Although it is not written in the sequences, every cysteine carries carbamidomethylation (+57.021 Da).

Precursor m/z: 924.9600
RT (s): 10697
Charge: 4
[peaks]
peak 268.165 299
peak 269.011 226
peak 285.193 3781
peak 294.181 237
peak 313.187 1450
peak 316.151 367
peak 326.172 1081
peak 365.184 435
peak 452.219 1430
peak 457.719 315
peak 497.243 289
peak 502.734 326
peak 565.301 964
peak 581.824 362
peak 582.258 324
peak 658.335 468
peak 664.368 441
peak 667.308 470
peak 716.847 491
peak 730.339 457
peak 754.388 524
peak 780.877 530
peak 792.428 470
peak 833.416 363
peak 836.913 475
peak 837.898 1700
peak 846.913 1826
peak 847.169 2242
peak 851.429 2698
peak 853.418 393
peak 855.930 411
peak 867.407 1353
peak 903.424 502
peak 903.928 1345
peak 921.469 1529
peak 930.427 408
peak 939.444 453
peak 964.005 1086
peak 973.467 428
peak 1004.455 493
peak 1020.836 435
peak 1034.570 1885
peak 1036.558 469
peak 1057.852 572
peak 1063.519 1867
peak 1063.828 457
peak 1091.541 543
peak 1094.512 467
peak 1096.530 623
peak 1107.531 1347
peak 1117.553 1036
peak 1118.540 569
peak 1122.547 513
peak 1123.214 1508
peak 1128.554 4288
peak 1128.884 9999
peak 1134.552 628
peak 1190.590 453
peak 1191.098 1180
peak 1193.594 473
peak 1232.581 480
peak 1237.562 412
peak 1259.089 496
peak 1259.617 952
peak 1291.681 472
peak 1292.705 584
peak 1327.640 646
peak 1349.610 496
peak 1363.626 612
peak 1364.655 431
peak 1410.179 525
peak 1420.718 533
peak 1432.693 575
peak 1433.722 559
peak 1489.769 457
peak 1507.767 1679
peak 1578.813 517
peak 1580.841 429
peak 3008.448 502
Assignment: AAAVPVEFQEHHLSEVQNMASEEKLEQVLSSMK as its M+1 isotope [more likely than not, 80%]; else AAAVPVEFQEHHLSEVQN[Deamidated]MASEEKLEQVLSSMK [less likely, 5%]
Protein match: Isocitrate dehydrogenase [NAD] subunit beta, mitochondrial (IDH3B, O43837)
Organism: Homo sapiens
Ion assignments, taking the likeliest candidate: 268.17 [internal AVP], 285.19 [a4+], 313.19 [b4+], 316.15 [internal SEV], 326.17 [internal PVE], 365.18 [y3+], 452.22 [y4+], 565.30 [y5+], 581.82 [y10++], 664.37 [y6+], 730.34 [b20+++], 754.39 [y13++], 792.43 [y7+], 846.91 [y15-NH3++], 903.93 [y16-NH3++], 921.47 [y8+], 1034.57 [y9+], 1128.55 [y29+++], 1128.88 [y29+++ iso1], 1190.59 [y21++], 1191.10 [y21++ iso1], 1259.09 [b23-NH3++], 1291.68 [y11+], 1327.64 [y23++], 1420.72 [y12+], 1489.77 [y13-H2O+], 1507.77 [y13+], 1578.81 [y14+]

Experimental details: Biological source: Homo sapiens. Sample details: material: colon mucosa biopsy (sigmoid); clinical group: healthy control; method: nanoLC C18, Q Exactive Plus, positive DDA, label-free. The peptides come from proteins digested with trypsin. Fragmentation was carried out by HCD.